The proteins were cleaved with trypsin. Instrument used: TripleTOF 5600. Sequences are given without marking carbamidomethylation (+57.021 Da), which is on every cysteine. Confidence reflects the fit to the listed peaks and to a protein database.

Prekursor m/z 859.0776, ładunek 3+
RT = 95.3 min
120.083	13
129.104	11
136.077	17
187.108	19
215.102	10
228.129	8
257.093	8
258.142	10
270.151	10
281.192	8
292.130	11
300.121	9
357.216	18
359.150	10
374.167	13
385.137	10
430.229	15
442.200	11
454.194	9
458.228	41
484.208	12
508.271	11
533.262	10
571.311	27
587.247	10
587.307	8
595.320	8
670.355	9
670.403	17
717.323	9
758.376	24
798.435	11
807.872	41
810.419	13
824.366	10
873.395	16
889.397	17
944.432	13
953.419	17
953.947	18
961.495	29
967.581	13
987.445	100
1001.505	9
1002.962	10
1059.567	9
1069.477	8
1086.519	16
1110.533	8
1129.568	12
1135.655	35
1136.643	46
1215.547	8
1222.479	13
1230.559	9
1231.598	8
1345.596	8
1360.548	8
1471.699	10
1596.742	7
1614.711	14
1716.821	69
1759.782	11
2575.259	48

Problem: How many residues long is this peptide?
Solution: 24 amino acid residues.

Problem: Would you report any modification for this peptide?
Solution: None to report.

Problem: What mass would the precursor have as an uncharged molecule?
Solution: The expression (m/z − 1.00728) × 3 evaluates to 2574.211 Da.

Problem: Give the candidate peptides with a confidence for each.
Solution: DVSGVLVQYPATDGSVNDYSDFVK
Estimated confidence: very high

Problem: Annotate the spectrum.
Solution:
- imm(F), 120.083
- imm(Y), 136.077
- a2, 187.108
- b2, 215.102
- int QY, 292.130
- int SGVL, 357.216
- b4, 359.150
- a5, 430.229
- b5, 458.228
- y4, 508.271
- b6, 571.311
- y5, 595.320
- y6, 758.376
- b8, 798.435
- y15++, 807.872
- y7, 873.395
- y16++, 889.397
- y17-H2O++, 944.432
- y17++, 953.419
- b9, 961.495
- y8, 987.445
- y18++, 1002.962
- y9-NH3, 1069.477
- y9, 1086.519
- b11, 1129.568
- y11, 1230.559
- y12, 1345.596
- b15-H2O, 1471.699
- y15-H2O, 1596.742
- y15, 1614.711
- y16-H2O, 1759.782

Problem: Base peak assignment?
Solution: m/z 987.445 = y8; the last 8 residues (NDYSDFVK), charge 1+.

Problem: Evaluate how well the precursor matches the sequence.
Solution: -0.6 ppm, based on a calculated m/z of 859.0781.

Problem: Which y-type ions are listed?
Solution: y4, y5, y6, y7, y8, y9, y11, y12, y15, y16, y17 and y18.